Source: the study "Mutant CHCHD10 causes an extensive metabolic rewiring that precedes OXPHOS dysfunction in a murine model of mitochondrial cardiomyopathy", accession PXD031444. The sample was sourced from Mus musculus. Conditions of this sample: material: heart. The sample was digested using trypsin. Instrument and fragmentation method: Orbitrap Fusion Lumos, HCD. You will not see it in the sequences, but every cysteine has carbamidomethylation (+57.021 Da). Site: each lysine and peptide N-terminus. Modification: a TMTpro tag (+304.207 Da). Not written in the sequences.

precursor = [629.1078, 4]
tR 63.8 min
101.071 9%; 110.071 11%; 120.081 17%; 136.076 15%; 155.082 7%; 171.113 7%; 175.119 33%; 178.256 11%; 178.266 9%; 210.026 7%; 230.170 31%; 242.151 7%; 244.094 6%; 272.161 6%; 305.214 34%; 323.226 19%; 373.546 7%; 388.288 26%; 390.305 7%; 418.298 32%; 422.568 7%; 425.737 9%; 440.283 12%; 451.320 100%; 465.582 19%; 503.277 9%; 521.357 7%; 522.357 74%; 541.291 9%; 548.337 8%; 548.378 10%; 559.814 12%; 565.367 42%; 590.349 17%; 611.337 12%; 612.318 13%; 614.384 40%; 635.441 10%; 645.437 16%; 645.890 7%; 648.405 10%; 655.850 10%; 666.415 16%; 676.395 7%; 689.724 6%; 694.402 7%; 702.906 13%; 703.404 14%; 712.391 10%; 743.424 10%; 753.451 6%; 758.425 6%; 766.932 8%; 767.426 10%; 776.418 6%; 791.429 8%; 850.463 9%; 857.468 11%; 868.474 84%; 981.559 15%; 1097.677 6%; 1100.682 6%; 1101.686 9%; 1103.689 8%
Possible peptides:
- LFTSDLQDKNEYK [very strong]
Theoretical neutral mass: 2512.3995 Da
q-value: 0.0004
Protein: Nucleoporin Nup37 (Nup37, Q9CWU9)
Protein positions: 106-118
Species: Mus musculus
Peak labels: 101.071 [imm Q], 120.081 [imm F], 136.076 [imm Y], 242.151 [int(LQ)], 244.094 [int(QD)], 305.214 [intact tag], 390.305 [a1], 418.298 [b1], 451.320 [y1], 548.337 [int(DK)], 565.367 [b2], 614.384 [y2], 648.405 [b3-H2O], 666.415 [b3], 676.395 [int(QDK)], 702.906 [y6^2+], 703.404 [y6^2+ isotope], 743.424 [y3], 753.451 [b4], 758.425 [y7-NH3^2+], 766.932 [y7^2+], 850.463 [b5-H2O], 857.468 [y4], 868.474 [b5], 981.559 [b6]